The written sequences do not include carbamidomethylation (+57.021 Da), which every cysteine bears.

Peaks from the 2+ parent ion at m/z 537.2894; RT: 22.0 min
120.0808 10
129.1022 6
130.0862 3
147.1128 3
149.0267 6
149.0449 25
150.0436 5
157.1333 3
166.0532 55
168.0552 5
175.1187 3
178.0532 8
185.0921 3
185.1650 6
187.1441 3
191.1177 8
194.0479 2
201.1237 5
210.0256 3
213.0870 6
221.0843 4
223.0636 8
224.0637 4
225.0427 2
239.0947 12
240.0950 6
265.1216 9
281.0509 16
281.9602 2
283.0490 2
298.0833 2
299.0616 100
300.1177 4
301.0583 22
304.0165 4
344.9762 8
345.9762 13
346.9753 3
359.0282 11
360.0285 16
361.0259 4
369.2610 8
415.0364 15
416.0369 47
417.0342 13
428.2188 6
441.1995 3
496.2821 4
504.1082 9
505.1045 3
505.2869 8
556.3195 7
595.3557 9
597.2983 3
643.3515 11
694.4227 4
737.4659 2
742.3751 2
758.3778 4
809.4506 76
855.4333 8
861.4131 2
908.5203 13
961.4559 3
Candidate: LVRPEVDVM[+15.9949]
Reliability: 99%
PTMs: oxidation on M9
Theoretical neutral mass: 1072.5587 Da
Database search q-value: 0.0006
Protein: Albumin (ALB, P02768)
Observed mass: 1072.564 Da
Order not fixed by the main ion series: L1-V2, P4-E5
Assignments: 166.0532 = y1, 265.1216 = y2, 861.4131 = y7, 369.2610 = b3, 595.3557 = b5, 694.4227 = b6, 809.4506 = b7, 908.5203 = b8, 201.1237 = y2-CH4SO, 185.1650 = a2, 505.2869 = parent-CH4SO^2+, 441.1995 = int(PEVD)

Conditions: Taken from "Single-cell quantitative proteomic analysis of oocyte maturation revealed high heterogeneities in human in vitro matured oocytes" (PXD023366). Sample: Homo sapiens. Recorded for this sample: material: oocyte (single cell); time: metaphase II; treatment: in vivo maturation. The protease here was trypsin. Instrument: Q Exactive HF, HCD.